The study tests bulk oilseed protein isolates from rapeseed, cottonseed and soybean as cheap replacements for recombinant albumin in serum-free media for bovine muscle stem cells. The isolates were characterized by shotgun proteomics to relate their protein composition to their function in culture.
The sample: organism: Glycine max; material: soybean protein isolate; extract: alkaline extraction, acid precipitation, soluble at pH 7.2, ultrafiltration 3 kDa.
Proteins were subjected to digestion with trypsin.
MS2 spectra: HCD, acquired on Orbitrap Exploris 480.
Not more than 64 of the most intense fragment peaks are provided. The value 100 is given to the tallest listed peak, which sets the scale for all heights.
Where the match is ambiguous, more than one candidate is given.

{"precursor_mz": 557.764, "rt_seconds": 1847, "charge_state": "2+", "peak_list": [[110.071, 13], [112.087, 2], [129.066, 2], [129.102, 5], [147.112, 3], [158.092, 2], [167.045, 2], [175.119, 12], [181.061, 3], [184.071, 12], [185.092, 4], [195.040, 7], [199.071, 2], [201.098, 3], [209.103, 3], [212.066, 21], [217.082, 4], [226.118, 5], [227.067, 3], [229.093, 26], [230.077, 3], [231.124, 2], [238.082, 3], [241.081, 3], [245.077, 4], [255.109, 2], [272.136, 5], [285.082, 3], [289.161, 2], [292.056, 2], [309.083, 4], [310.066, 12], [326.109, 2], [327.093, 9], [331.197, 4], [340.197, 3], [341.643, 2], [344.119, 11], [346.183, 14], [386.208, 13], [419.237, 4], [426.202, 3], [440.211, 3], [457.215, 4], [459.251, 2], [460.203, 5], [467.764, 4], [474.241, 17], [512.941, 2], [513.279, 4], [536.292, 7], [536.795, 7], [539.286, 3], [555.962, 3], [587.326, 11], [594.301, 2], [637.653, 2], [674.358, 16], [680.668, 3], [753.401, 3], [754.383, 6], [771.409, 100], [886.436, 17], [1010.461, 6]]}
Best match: NNDPSLQGNR
Chance of being right: 0.99
Mods: none | Chemical formula: C43H71N17O18 | Order not fixed by the main ion series: none
Peak assignments: {"175.12": "y1", "289.16": "y2", "346.18": "y3", "474.24": "y4", "587.33": "y5", "674.36": "y6", "771.41": "y7", "386.21": "y7^2", "886.44": "y8", "229.09": "b2", "344.12": "b3", "158.09": "y1-NH3", "272.14": "y2-NH3", "457.22": "y4-NH3", "753.40": "y7-H2O", "754.38": "y7-NH3", "212.07": "b2-NH3", "326.11": "b3-H2O", "327.09": "b3-NH3", "201.10": "a2", "185.09": "internal PS", "230.08": "internal ND", "112.09": "Imm-R-NH3"}